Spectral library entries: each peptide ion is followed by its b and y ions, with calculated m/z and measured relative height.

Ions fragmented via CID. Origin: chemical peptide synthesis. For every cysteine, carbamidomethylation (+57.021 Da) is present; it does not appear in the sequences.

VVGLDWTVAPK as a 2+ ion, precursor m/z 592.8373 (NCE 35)
mz[199.144]=18.0 "b2"
mz[244.166]=13.0 "y2"
mz[256.166]=9.0 "b3"
mz[315.203]=14.0 "y3"
mz[369.250]=7.0 "b4"
mz[414.271]=5.0 "y4"
mz[484.277]=9.0 "b5"
mz[493.769]=5.0 "y9(2+)"
mz[515.319]=9.0 "y5"
mz[543.303]=11.0 "y10(2+)"
mz[670.356]=4.0 "b6"
mz[701.398]=14.0 "y6"
mz[771.404]=3.0 "b7"
mz[816.425]=40.0 "y7"
mz[870.472]=9.0 "b8"
mz[929.509]=5.0 "y8"
mz[941.509]=12.0 "b9"
mz[986.531]=100.0 "y9"
mz[1038.562]=1.0 "b10"
mz[1085.599]=2.0 "y10"

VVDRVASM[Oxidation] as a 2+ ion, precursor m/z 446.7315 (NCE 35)
mz[166.053]=20.0 "y1"
mz[199.144]=27.0 "b2"
mz[253.085]=58.0 "y2"
mz[314.171]=3.0 "b3"
mz[324.122]=12.0 "y3"
mz[364.208]=1.0 "b7(2+)"
mz[397.197]=5.0 "y7(2+)"
mz[423.191]=7.0 "y4"
mz[470.272]=6.0 "b4"
mz[569.341]=18.0 "b5"
mz[579.292]=6.0 "y5"
mz[640.378]=82.0 "b6"
mz[694.319]=100.0 "y6"
mz[727.410]=25.0 "b7"
mz[793.387]=8.0 "y7"

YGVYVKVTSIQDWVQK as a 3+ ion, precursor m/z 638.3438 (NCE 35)
mz[221.092]=7.0 "b2"
mz[275.171]=6.0 "y2"
mz[320.160]=9.0 "b3"
mz[355.697]=2.0 "b6(2+)"
mz[374.240]=3.0 "y3"
mz[402.206]=7.0 "y6(2+)"
mz[455.755]=4.0 "b8(2+)"
mz[458.748]=6.0 "y7(2+)"
mz[483.224]=5.0 "b4"
mz[499.271]=3.0 "b9(2+)"
mz[502.264]=5.0 "y8(2+)"
mz[552.788]=5.0 "y9(2+)"
mz[555.813]=5.0 "b10(2+)"
mz[560.319]=10.0 "y4"
mz[582.292]=15.0 "b5"
mz[602.322]=5.0 "y10(2+)"
mz[619.843]=99.0 "b11(2+)"
mz[666.370]=12.0 "y11(2+)"
mz[675.346]=23.0 "y5"
mz[677.356]=8.0 "b12(2+)"
mz[710.387]=3.0 "b6"
mz[715.904]=27.0 "y12(2+)"
mz[770.396]=8.0 "b13(2+)"
mz[797.435]=100.0 "y13(2+)"
mz[803.405]=35.0 "y6"
mz[809.456]=4.0 "b7"
mz[819.930]=6.0 "b14(2+)"
mz[846.970]=37.0 "y14(2+)"
mz[875.480]=28.0 "y15(2+)"
mz[883.959]=15.0 "b15(2+)"
mz[910.503]=6.0 "b8"
mz[916.489]=3.0 "y7"
mz[997.535]=7.0 "b9"
mz[1003.521]=4.0 "y8"
mz[1104.568]=1.0 "y9"
mz[1110.619]=4.0 "b10"

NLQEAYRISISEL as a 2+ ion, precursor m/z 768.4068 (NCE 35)
mz[228.134]=1.0 "b2"
mz[261.145]=5.0 "y2"
mz[348.177]=26.0 "y3"
mz[356.193]=3.0 "b3"
mz[409.243]=4.0 "y7(2+)"
mz[438.222]=3.0 "b7(2+)"
mz[461.261]=14.0 "y4"
mz[485.235]=4.0 "b4"
mz[494.764]=4.0 "b8(2+)"
mz[526.293]=2.0 "y9(2+)"
mz[538.280]=13.0 "b9(2+)"
mz[548.293]=20.0 "y5"
mz[556.273]=11.0 "b5"
mz[590.814]=6.0 "y10(2+)"
mz[594.822]=18.0 "b10(2+)"
mz[638.338]=22.0 "b11(2+)"
mz[654.843]=26.0 "y11(2+)"
mz[661.377]=23.0 "y6"
mz[702.859]=58.0 "b12(2+)"
mz[711.385]=26.0 "y12(2+)"
mz[719.336]=34.0 "b6"
mz[817.478]=17.0 "y7"
mz[875.437]=28.0 "b7"
mz[980.541]=19.0 "y8"
mz[988.521]=36.0 "b8"
mz[1051.578]=9.0 "y9"
mz[1075.553]=35.0 "b9"
mz[1180.621]=17.0 "y10"
mz[1188.637]=100.0 "b10"
mz[1275.669]=18.0 "b11"
mz[1308.679]=5.0 "y11"

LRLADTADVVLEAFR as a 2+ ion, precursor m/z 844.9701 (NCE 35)
mz[270.192]=3.0 "b2"
mz[383.277]=2.0 "b3"
mz[393.224]=12.0 "y3"
mz[454.314]=3.0 "b4"
mz[478.264]=1.0 "b9(2+)"
mz[522.267]=3.0 "y4"
mz[527.798]=2.0 "b10(2+)"
mz[569.341]=80.0 "b5"
mz[584.340]=1.0 "b11(2+)"
mz[618.317]=2.0 "y11(2+)"
mz[635.351]=5.0 "y5"
mz[670.388]=2.0 "b6"
mz[710.378]=15.0 "y13(2+)"
mz[734.420]=7.0 "y6"
mz[741.425]=3.0 "b7"
mz[788.428]=4.0 "y14(2+)"
mz[833.488]=42.0 "y7"
mz[856.452]=41.0 "b8"
mz[948.515]=9.0 "y8"
mz[955.521]=7.0 "b9"
mz[1019.552]=9.0 "y9"
mz[1054.589]=9.0 "b10"
mz[1120.600]=100.0 "y10"
mz[1167.673]=6.0 "b11"
mz[1235.627]=9.0 "y11"
mz[1296.716]=17.0 "b12"
mz[1306.664]=7.0 "y12"
mz[1367.753]=4.0 "b13"
mz[1419.748]=14.0 "y13"
mz[1514.821]=6.0 "b14"

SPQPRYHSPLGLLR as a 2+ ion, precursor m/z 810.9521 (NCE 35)
mz[288.203]=11.5 "y2"
mz[313.151]=9.6 "b3"
mz[378.242]=3.8 "y7(2+)"
mz[401.287]=9.6 "y3"
mz[410.203]=15.4 "b4"
mz[433.717]=5.8 "b7(2+)"
mz[446.772]=3.8 "y8(2+)"
mz[458.309]=17.3 "y4"
mz[477.233]=17.3 "b8(2+)"
mz[525.759]=5.8 "b9(2+)"
mz[528.303]=13.5 "y9(2+)"
mz[566.305]=42.3 "b5"
mz[571.393]=9.6 "y5"
mz[582.301]=25.0 "b10(2+)"
mz[606.354]=13.5 "y10(2+)"
mz[610.812]=59.6 "b11(2+)"
mz[654.880]=82.7 "y11(2+)"
mz[667.354]=80.8 "b12(2+)"
mz[668.445]=80.8 "y6"
mz[718.910]=55.8 "y12(2+)"
mz[723.896]=32.7 "b13(2+)"
mz[729.368]=32.7 "b6"
mz[755.477]=98.1 "y7"
mz[767.436]=69.2 "y13(2+)"
mz[866.427]=57.7 "b7"
mz[892.536]=76.9 "y8"
mz[953.459]=63.5 "b8"
mz[1050.512]=7.7 "b9"
mz[1055.600]=100.0 "y9"
mz[1163.596]=25.0 "b10"
mz[1211.701]=3.8 "y10"
mz[1220.617]=11.5 "b11"
mz[1308.754]=5.8 "y11"
mz[1333.701]=21.2 "b12"
mz[1446.785]=86.5 "b13"

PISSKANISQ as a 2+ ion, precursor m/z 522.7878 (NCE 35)
mz[211.144]=16.0 "b2"
mz[234.108]=19.0 "y2"
mz[257.155]=1.0 "b5(2+)"
mz[298.176]=3.0 "b3"
mz[347.193]=2.0 "y3"
mz[385.208]=2.0 "b4"
mz[406.237]=2.0 "b8(2+)"
mz[417.719]=2.0 "y8(2+)"
mz[449.753]=7.0 "b9(2+)"
mz[461.235]=5.0 "y4"
mz[474.261]=2.0 "y9(2+)"
mz[513.303]=90.0 "b5"
mz[584.340]=3.0 "b6"
mz[660.367]=4.0 "y6"
mz[698.383]=4.0 "b7"
mz[747.400]=6.0 "y7"
mz[811.467]=24.0 "b8"
mz[834.432]=100.0 "y8"
mz[898.499]=22.0 "b9"
mz[947.516]=2.0 "y9"

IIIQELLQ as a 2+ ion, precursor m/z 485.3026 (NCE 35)
mz[147.076]=38.0 "y1"
mz[227.175]=20.0 "b2"
mz[260.160]=52.0 "y2"
mz[340.259]=16.0 "b3"
mz[373.245]=32.0 "y3"
mz[468.318]=82.0 "b4"
mz[502.287]=22.0 "y4"
mz[597.361]=29.0 "b5"
mz[630.346]=8.0 "y5"
mz[710.445]=55.0 "b6"
mz[743.430]=7.0 "y6"
mz[823.529]=100.0 "b7"

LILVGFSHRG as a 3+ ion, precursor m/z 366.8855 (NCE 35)
mz[185.103]=1.0 "y3(2+)"
mz[227.175]=10.0 "b2"
mz[228.619]=2.0 "y4(2+)"
mz[330.664]=5.0 "y6(2+)"
mz[380.198]=5.0 "y7(2+)"
mz[436.741]=100.0 "y8(2+)"
mz[456.231]=1.0 "y4"
mz[493.283]=7.0 "y9(2+)"
mz[660.321]=2.0 "y6"